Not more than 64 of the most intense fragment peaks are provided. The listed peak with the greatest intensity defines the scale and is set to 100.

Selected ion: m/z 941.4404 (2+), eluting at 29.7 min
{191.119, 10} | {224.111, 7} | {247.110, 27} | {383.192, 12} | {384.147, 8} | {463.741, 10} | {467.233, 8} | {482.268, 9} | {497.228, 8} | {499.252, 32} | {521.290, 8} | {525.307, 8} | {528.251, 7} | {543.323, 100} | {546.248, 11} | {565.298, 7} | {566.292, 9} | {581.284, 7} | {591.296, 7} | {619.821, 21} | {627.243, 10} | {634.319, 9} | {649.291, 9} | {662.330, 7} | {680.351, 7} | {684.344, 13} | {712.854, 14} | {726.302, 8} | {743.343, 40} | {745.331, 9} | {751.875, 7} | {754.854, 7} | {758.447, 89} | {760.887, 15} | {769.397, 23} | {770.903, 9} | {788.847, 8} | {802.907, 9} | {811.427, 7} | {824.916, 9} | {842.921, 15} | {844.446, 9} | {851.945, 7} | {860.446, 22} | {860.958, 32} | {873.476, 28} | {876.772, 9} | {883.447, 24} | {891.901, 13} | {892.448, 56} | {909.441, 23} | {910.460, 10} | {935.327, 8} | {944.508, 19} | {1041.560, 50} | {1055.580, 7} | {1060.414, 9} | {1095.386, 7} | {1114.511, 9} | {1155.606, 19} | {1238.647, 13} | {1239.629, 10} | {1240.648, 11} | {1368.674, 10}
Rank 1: VM[Oxidation]LGET[Phospho]NPADSKPGTIR
Certainty: very strong
Calculated mass: 1880.8703 Da
Precursor error: -2.2 ppm
Intensity explained: 60%
Precursor neutral mass: 1880.866 Da
Annotated peaks:
m/z 247.110: b2
m/z 499.252: internal-PADSK
m/z 521.290: y10++
m/z 525.307: y5-H2O
m/z 528.251: b5-H2O
m/z 543.323: y5
m/z 546.248: b5
m/z 619.821: y12-H3PO4++
m/z 684.344: y13-H3PO4++
m/z 712.854: y14-H3PO4++
m/z 743.343: b7-H3PO4
m/z 758.447: y7
m/z 769.397: y15-H3PO4++
m/z 842.921: y16-H3PO4++
m/z 873.476: y8
m/z 891.901: y16++
m/z 892.448: precursor-H3PO4++
m/z 909.441: precursor-CH4SO++
m/z 944.508: y9
m/z 1041.560: y10
m/z 1155.606: y11
m/z 1238.647: y12-H3PO4

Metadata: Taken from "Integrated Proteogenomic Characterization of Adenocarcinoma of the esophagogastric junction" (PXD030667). Organism(s): Homo sapiens. Digest: trypsin. Recorded on autoflex.